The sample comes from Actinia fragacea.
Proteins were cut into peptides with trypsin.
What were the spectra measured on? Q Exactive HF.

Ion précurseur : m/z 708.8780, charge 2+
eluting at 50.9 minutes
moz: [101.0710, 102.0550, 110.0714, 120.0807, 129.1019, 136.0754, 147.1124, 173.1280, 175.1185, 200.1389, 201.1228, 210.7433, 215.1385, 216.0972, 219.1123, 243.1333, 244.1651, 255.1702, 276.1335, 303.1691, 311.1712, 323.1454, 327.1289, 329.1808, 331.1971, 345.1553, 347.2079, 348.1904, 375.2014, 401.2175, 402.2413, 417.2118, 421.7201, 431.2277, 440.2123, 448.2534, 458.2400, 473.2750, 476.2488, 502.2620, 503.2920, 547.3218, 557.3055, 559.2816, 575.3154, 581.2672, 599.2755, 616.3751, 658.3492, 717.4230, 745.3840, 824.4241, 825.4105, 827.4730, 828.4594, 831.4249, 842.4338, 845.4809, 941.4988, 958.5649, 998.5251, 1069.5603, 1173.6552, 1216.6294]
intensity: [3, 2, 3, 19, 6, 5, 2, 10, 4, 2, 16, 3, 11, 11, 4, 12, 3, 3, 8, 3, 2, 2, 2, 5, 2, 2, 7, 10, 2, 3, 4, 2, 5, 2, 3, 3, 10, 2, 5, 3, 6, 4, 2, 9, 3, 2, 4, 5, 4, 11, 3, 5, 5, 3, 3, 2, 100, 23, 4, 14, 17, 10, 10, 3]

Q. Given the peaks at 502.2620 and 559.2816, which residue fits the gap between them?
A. Between the peaks lies a gap of 57.0196, matching glycine (G), for which the residue mass is 57.0215.

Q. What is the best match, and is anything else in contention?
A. SLFAGVPSVGGNSPK (very high)

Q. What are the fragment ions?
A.
842.43  y9
120.08  imm F
998.53  y11
201.12  b2
1069.56  y12
348.19  b3
458.24  b5-18
173.13  a2
559.28  y6
276.13  internal-FAG
129.10  y1-18
421.72  y9^2
824.42  y9-18
476.25  b5
825.41  y9-17
219.11  internal-FA
941.50  y10
658.35  y7
547.32  a6
401.22  b4-18
745.38  y8
575.32  b6
448.25  a5
1216.63  y13
244.17  y2
502.26  y5
557.31  b6-18
147.11  y1
331.20  y3
375.20  internal-FAGV
Further peaks fit a co-eluting peptide: LESQIQTLTNLR (2+, m/z 708.40): y1 175.12, b2 243.13, y3 402.24, y4 503.29, y5 616.38, y6 717.42, y7 845.48, y8 958.56, y10 1173.66